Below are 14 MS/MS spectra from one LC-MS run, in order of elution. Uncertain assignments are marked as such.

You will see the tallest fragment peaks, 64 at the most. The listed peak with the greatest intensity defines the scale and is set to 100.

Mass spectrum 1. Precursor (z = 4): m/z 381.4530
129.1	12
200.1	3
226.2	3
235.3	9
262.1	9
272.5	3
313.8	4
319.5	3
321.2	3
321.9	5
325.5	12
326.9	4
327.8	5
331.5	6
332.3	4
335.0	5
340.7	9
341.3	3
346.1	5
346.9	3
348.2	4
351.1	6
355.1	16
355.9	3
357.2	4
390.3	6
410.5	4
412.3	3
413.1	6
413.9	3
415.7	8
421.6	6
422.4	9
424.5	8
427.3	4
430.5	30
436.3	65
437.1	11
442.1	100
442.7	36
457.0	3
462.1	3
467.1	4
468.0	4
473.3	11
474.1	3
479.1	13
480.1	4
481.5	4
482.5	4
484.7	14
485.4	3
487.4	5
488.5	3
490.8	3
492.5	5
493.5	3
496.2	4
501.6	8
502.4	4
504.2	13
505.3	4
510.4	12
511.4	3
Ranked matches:
1. AKSK[Methyl]NHTTHNQSR [70%]
2. AK[Methyl]SKNHTTHNQSR [15%]
Precursor neutral mass: 1521.783 Da
Marked peaks, taking the likeliest candidate:
442.1: b8++ or y11+++
484.7: y12+++
504.2: y4
510.4: b9++
422.4: y7++
340.7: b6++ or b9+++
262.1: y2
505.3: y4 isotope
200.1: b2

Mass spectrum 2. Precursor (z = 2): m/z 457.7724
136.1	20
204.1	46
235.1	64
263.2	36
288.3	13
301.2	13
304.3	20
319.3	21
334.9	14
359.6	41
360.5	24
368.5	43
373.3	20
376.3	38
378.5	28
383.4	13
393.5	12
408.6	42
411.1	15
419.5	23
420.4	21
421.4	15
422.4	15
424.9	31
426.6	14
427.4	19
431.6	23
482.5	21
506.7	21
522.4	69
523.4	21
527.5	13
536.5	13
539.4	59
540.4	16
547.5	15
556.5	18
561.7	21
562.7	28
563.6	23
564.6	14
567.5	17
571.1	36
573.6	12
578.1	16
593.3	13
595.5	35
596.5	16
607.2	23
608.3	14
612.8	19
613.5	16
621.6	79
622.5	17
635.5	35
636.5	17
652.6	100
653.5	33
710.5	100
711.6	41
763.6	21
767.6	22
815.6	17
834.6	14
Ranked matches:
1. VYLYTKK [85%]
PTMs: none
Theoretical neutral mass: 913.5273 Da
Precursor error: +3.2 ppm
Share of listed intensity explained: 24%
Precursor neutral mass: 913.530 Da
Cleavage: one end was not made by the enzyme
Marked peaks:
652.6: y5
235.1: a2
539.4: y4
408.6: y6++
376.3: b3 or y3
263.2: b2
653.5: y5 isotope
136.1: Y immonium
815.6: y6
540.4: y4 isotope

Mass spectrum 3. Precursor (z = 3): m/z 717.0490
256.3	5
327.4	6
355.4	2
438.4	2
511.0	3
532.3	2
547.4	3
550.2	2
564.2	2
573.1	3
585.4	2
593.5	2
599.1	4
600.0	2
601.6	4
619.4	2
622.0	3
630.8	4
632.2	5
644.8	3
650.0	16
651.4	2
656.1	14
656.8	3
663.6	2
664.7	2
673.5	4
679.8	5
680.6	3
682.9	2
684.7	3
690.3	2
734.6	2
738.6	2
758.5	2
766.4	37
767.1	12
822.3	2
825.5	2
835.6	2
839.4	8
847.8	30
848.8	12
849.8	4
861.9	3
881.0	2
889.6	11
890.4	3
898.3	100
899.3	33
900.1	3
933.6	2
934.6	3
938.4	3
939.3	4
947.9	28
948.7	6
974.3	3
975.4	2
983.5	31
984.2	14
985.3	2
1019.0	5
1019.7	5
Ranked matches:
1. LAAVTYN[Deamidated]GVDNNKNKGQLTK [55%]
2. LAAVTYNGVDNNKNKGQ[Deamidated]LTK [15%]
3. LAAVTYNGVDNNKN[Deamidated]KGQLTK [10%]
4. LAAVTYNGVDNN[Deamidated]KNKGQLTK [5%]
Precursor neutral mass: 2148.125 Da
Marked peaks, taking the likeliest candidate:
898.3: y16++
766.4: y14++
983.5: y18++
847.8: y15++
947.9: y17++
650.0: y18-H2O+++ or y18-NH3+++
656.1: y18+++
256.3: b3
355.4: b4
738.6: b14++
619.4: b6

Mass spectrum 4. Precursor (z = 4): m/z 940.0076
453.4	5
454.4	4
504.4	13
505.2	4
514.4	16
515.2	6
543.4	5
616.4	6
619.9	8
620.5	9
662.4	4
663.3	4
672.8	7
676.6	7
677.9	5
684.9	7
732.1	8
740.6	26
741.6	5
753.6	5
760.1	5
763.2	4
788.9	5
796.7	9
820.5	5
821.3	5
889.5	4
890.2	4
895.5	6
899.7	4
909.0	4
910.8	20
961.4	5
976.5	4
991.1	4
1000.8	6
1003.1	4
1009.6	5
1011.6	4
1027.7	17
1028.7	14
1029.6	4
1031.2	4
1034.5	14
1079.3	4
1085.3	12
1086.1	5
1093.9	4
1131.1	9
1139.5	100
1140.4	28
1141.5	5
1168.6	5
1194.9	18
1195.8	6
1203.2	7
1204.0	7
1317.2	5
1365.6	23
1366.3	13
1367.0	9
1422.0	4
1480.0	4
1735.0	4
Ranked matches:
1. RPLHPALNQPGGLQPLSFQNPVYHLNNPIPAMPK picked at isotope +1 [50%]
2. RPLHPALNQPGGLQPLSFQNPVYHLN[Deamidated]NPIPAMPK [10%]
3. RPLHPALNQPGGLQPLSFQNPVYHLNN[Deamidated]PIPAMPK [10%]
4. RPLHPALNQPGGLQPLSFQN[Deamidated]PVYHLNNPIPAMPK [10%]
Precursor neutral mass: 3756.001 Da (M+1 peak)
Marked peaks, taking the likeliest candidate:
1139.5: y20++
740.6: b14++
1365.6: y25++
910.8: y25+++
1027.7: b9
514.4: b9++
1034.5: y18++ or b28+++
1028.7: b9 isotope
504.4: b4
1085.3: y30+++
619.9: b12++
676.6: b13++
1203.2: y21++
753.6: y7
543.4: y5
899.7: b8
1480.0: b14
505.2: b4 isotope

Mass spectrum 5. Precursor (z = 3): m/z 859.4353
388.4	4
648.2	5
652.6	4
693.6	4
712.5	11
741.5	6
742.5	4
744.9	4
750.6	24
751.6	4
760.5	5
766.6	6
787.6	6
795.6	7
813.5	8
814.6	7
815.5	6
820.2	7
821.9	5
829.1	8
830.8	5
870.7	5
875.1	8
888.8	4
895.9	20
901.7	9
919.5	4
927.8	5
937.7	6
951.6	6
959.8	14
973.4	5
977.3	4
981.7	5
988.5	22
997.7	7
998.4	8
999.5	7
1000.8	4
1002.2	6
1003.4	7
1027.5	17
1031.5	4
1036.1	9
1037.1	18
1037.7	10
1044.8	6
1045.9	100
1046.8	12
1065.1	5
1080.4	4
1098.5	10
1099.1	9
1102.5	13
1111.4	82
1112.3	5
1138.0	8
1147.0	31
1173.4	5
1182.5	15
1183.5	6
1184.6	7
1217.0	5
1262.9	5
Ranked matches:
1. VNAAMN[Deamidated]GQLPFAVVGSMDEVKVGNK [30%]
2. VNAAMNGQ[Deamidated]LPFAVVGSMDEVKVGNK [15%]
Precursor neutral mass: 2575.284 Da
Marked peaks, taking the likeliest candidate:
1045.9: y20++
1111.4: y21++
1147.0: y22++
988.5: y19++
895.9: y17++
1182.5: y23++
959.8: y18++
1102.5: y21-NH3++ or y21-H2O++

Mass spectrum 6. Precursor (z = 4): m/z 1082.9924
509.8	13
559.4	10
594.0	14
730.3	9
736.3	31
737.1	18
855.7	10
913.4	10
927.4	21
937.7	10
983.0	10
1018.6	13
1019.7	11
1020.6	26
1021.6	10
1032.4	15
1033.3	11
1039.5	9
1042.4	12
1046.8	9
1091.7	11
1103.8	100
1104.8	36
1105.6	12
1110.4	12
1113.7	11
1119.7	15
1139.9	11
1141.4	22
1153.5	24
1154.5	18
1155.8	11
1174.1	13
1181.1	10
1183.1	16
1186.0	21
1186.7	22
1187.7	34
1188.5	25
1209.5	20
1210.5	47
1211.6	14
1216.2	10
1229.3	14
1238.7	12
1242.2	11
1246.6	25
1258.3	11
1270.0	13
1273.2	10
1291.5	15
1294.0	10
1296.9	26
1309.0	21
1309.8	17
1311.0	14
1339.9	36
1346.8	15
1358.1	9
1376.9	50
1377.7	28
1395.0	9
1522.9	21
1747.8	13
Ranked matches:
1. SLLEDDDMGDLVDAEEYLVPQQGFFCPDPAPGAGGMVHHR picked at isotope +1 [85%]
Precursor neutral mass: 4327.940 Da (M+1 peak)
Marked peaks:
1103.8: y21++
1376.9: y38+++
736.3: y6
1153.5: y22++
1186.7: y12
1209.5: y23++
1291.5: y24++
1346.8: y25-H2O++
1018.6: y10
509.8: y10++
1747.8: b16
1110.4: b20++
1042.4: y29+++
1238.7: b22++
1181.1: y33+++

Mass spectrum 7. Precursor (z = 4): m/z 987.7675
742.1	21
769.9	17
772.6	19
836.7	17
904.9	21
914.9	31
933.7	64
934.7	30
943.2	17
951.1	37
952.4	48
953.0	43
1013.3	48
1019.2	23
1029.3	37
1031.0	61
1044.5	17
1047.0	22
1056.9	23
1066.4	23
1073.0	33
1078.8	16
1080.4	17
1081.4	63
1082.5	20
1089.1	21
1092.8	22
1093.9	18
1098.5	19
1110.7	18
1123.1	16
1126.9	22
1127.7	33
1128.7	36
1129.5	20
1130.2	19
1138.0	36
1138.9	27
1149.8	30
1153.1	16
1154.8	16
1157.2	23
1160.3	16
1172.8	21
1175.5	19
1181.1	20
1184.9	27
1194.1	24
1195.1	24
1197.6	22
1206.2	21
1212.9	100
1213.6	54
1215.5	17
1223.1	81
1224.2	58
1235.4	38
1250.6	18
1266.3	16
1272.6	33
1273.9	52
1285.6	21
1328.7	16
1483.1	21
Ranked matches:
1. TPNPANQYQFDKVGILTLSDYVLELGHPYLWVQK picked at isotope +1 [55%]
2. TPNPANQYQFDKVGILTLSDYVLELGHPYLWVQ[Deamidated]K [15%]
Precursor neutral mass: 3947.041 Da (M+1 peak)
Marked peaks, taking the likeliest candidate:
1223.1: y21++
933.7: y7
1081.4: y18++
1031.0: y17++
1138.0: y19++
1272.6: y22++
1127.7: y9
934.7: y7 isotope
1194.1: y20++
742.1: y12++
1250.6: y32+++
1044.5: b19++

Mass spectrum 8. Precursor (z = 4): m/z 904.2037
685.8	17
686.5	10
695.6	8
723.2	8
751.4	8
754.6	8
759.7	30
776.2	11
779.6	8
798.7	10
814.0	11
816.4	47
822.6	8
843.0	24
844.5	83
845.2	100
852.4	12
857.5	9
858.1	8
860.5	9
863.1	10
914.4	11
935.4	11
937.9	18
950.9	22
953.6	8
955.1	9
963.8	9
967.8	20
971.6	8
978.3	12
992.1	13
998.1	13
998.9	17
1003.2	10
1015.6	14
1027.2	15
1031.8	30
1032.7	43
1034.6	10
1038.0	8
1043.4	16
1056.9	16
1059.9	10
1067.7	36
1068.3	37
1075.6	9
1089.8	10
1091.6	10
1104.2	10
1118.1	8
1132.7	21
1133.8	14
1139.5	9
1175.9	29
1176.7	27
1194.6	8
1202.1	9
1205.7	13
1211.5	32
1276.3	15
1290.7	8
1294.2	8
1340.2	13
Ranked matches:
1. FQSSAVMALQEASEAYLVGLFEDTN[+0.9840]LCAIHAKR [55%]
2. FQSSAVMALQEASEAYLVGLFEDTNLCAIHAKR picked at isotope +1 [15%]
Precursor neutral mass: 3612.786 Da
Marked peaks, taking the likeliest candidate:
845.2: y15++ or y23-H2O+++
816.4: y14++
1032.7: y18++
1068.3: y19++
1211.5: y22++
1132.7: y20++
1276.3: y23++
1340.2: y24++
992.1: b19++
935.4: b9
963.8: b18++
857.5: b16++
751.4: b7
695.6: y6
723.2: a7
822.6: b8

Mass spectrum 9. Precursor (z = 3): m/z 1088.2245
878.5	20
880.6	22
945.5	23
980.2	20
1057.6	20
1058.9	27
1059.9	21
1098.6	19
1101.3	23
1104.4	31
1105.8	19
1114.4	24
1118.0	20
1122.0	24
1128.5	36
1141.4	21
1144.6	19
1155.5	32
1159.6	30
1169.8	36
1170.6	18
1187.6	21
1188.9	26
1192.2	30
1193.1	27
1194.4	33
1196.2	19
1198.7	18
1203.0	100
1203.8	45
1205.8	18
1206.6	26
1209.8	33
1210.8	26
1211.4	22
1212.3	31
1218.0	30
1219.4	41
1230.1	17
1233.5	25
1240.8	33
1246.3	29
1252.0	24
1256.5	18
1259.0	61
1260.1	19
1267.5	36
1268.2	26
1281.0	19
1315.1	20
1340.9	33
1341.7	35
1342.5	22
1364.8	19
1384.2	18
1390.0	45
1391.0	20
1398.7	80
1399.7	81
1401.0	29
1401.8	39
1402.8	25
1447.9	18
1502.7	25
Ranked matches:
1. FGYVDFESAEDLEKALELTGLKVFGN[Deamidated]EIK [45%]
2. FGYVDFESAEDLEKALELTGLKVFGNEIK picked at isotope +1 [15%]
Precursor neutral mass: 3261.652 Da
Marked peaks, taking the likeliest candidate:
1203.0: y22++
1398.7: y25++
1267.5: y23++
1341.7: y24++
1159.6: y21++
1206.6: y11
1502.7: b13
945.5: b8 or y17++
1105.8: y10

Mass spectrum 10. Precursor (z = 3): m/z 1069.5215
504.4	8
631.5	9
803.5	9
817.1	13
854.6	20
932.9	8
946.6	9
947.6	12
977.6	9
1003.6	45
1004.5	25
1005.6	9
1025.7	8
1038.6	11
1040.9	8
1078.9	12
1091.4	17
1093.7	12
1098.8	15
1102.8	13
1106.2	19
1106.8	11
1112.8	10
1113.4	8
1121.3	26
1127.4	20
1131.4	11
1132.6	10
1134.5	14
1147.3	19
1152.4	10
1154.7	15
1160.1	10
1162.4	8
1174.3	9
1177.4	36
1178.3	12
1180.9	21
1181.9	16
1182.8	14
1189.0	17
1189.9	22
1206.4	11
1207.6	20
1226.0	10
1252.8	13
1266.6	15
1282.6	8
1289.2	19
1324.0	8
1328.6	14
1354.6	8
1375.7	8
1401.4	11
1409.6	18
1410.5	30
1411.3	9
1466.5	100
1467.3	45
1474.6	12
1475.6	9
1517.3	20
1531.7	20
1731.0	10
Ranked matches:
1. GLSISGEGGAFEQQAAGAVLDLMGDEAQNLTR picked at isotope +1 [55%]
Precursor neutral mass: 3205.543 Da (M+1 peak)
Marked peaks:
1003.6: y9
1004.5: y9 isotope
1189.0: y22++
1134.5: y10
1252.8: b26++
1474.6: y29++
631.5: y5
946.6: y8

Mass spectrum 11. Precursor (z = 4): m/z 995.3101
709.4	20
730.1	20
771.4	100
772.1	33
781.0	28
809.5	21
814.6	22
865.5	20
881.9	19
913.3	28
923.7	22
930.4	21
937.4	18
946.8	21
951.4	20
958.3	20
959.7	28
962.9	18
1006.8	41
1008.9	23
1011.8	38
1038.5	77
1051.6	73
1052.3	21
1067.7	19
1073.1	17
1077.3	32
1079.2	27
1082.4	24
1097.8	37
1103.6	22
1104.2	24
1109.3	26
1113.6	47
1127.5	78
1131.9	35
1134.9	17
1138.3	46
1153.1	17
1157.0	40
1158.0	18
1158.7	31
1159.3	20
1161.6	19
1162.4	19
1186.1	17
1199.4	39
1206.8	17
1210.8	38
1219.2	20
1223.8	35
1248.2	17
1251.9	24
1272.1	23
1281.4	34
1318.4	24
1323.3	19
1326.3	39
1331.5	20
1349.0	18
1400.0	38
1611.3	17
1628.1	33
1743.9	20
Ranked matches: not identified
Precursor neutral mass: 3977.211 Da

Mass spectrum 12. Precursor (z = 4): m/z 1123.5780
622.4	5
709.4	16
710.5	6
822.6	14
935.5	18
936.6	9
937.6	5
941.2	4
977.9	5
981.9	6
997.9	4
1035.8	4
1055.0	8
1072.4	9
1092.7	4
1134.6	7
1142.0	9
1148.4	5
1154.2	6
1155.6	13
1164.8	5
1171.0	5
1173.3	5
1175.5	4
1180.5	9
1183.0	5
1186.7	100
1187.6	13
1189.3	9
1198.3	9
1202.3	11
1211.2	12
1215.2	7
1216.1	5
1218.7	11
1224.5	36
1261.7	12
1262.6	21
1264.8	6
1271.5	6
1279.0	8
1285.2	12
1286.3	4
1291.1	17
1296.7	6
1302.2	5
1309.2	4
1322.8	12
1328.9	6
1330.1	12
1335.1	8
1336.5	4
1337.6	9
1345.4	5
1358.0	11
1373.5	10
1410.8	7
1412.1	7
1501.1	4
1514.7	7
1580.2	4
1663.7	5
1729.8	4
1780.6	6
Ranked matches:
1. VDLLNQEIEFLKVLYDAEISQIHQSVTDTNVILSMDNSR picked at isotope +1 [55%]
Precursor neutral mass: 4490.283 Da (M+1 peak)
Marked peaks:
935.5: y8
709.4: y6
822.6: y7
1261.7: b33+++
1189.3: y31+++
936.6: y8 isotope
1337.6: y24++
1296.7: b11-H2O
710.5: y6 isotope
622.4: y5
1148.4: y10

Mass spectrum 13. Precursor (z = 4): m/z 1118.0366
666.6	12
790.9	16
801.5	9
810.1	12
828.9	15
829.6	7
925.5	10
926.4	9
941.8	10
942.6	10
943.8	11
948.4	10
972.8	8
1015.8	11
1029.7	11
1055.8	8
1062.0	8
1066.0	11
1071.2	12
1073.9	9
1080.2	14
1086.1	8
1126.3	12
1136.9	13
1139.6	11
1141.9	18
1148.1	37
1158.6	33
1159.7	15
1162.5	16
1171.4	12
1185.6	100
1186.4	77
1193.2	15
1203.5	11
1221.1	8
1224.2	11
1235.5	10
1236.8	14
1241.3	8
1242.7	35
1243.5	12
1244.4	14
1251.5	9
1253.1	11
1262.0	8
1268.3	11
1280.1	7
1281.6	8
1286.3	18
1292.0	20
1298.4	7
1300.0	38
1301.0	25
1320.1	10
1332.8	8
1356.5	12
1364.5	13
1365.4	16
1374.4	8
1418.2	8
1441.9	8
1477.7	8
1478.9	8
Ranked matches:
1. QALDM[Oxidation]ILDLEPDEELEDNPNQSDLIEQ[Deamidated]AAEMLYGLIHAR [30%]
2. QALDM[Oxidation]ILDLEPDEELEDNPN[Deamidated]QSDLIEQAAEMLYGLIHAR [25%]
3. QALDM[Oxidation]ILDLEPDEELEDNPNQ[Deamidated]SDLIEQAAEMLYGLIHAR [20%]
4. QALDM[Oxidation]ILDLEPDEELEDN[Deamidated]PNQSDLIEQAAEMLYGLIHAR [5%]
Precursor neutral mass: 4468.117 Da
Marked peaks, taking the likeliest candidate:
1185.6: y21++ or y31+++
1300.0: y23++
1242.7: y22++
1158.6: b10
790.9: y21+++
1159.7: b10 isotope
1080.2: y19++
1364.5: y24++
1029.7: b9
942.6: y8
801.5: b7
829.6: y7

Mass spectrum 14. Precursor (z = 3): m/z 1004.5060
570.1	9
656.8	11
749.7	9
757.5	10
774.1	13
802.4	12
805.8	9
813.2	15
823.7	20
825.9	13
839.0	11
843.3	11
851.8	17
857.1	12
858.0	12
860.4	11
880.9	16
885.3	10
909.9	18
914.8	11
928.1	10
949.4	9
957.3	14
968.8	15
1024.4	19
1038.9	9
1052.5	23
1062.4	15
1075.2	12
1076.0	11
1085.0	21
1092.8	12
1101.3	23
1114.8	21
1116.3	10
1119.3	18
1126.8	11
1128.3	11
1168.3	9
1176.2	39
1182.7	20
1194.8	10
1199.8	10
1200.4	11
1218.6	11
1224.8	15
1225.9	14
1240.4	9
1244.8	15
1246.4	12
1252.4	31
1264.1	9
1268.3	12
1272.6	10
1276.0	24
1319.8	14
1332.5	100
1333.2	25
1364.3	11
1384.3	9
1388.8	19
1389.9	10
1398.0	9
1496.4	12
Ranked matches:
1. GIIAILDDACMNVGKVTDEMFLEALNSK picked at isotope +1 [25%]
2. GIIAILDDACMN[+0.9840]VGKVTDEMFLEALNSK [20%]
Precursor neutral mass: 3010.496 Da (M+1 peak)
Marked peaks, taking the likeliest candidate:
1332.5: b25++
1052.5: y9
1119.3: b21++
813.2: y14++
858.0: b17++
1364.3: y25++
1240.4: b23++

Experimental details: Species of origin: Homo sapiens. Recorded for this sample: material: cancer cells. Digestion of the proteins employed trypsin. The mass spectrometer used was LTQ Orbitrap Velos, with CID as the fragmentation method. Fragment masses are of low resolution, good to about 0.5 m/z.